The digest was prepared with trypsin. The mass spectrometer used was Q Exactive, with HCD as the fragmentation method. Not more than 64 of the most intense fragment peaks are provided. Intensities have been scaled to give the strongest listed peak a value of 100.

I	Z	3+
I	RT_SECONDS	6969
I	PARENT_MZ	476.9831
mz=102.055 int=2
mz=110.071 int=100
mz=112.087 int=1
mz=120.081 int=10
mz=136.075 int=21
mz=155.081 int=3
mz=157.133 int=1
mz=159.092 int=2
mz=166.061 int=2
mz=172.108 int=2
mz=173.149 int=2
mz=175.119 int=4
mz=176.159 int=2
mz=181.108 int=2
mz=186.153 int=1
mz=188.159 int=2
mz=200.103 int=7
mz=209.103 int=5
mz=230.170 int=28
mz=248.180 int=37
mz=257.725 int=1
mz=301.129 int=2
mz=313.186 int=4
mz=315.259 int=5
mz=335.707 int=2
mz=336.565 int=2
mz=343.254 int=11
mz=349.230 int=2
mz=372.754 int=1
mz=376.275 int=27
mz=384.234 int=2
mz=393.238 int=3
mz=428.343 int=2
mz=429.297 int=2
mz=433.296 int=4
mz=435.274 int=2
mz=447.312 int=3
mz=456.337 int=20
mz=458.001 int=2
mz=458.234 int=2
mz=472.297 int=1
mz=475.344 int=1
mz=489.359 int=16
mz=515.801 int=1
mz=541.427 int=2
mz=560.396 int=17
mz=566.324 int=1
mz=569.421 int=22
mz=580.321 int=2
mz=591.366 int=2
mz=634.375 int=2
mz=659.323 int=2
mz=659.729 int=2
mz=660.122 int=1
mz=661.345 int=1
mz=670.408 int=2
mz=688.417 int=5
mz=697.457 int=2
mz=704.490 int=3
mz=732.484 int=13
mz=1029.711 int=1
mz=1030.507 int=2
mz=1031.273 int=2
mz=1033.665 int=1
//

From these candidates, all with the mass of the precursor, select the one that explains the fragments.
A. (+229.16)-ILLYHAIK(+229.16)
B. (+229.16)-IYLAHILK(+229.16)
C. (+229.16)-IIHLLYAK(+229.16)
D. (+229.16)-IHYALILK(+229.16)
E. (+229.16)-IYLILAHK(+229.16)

A fits best.

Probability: 0.99
Fragment ions: 376.275 is y1+, 489.359 is y2+, 560.396 is y3+, 697.457 is y4+, 349.230 is y4++, 343.254 is b1+, 456.337 is b2+, 569.421 is b3+, 732.484 is b4+, 435.274 is b5++, 315.259 is a1+, 428.343 is a2+, 541.427 is a3+, 704.490 is a4+, 181.108 is int HA-CO, 209.103 is int HA, 301.129 is int YH, 110.071 is imm(H), 136.075 is imm(Y), 230.170 is whole tag